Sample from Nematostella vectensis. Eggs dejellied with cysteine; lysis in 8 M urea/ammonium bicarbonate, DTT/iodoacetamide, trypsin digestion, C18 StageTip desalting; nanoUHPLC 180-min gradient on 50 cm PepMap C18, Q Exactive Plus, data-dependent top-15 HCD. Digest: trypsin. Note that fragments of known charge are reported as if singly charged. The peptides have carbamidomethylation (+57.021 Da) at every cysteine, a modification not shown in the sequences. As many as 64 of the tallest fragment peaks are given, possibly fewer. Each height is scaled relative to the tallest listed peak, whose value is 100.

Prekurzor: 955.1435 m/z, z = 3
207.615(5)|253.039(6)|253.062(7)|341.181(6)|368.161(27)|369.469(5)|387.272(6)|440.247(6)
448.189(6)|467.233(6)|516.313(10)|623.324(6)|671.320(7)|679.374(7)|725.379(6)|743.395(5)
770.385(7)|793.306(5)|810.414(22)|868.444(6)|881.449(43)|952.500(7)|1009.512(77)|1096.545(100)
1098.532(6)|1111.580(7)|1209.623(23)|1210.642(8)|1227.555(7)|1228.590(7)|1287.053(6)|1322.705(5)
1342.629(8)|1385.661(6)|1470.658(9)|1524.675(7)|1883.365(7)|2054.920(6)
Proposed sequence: FGYVFGVSGPVVIAENMSGAAMYELVR [almost certain]
Mods: none
Molecular formula: C131H199N31O37S2
Calculated monoisotopic mass: 2862.4085 Da
Error: +0.1 ppm
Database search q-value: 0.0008
Neutral mass: 2862.409 Da
Residues the ladder does not order: F1-Y3, F5-G6, S8-V12, E15-M17, L25-R27
Peak identities: internal-VSGP = 341.18, b3 = 368.16, y3 = 387.27, b4 = 467.23, y4 = 516.31, b6 = 671.32, y5 = 679.37, b7 = 770.39, y6 = 810.41, y16-H2O 2+ = 868.44, y7 = 881.45, y8 = 952.50, y9 = 1009.51, y10 = 1096.55, b12 = 1209.62, b13 = 1322.71, y13 = 1470.66, y14-NH3 = 1524.68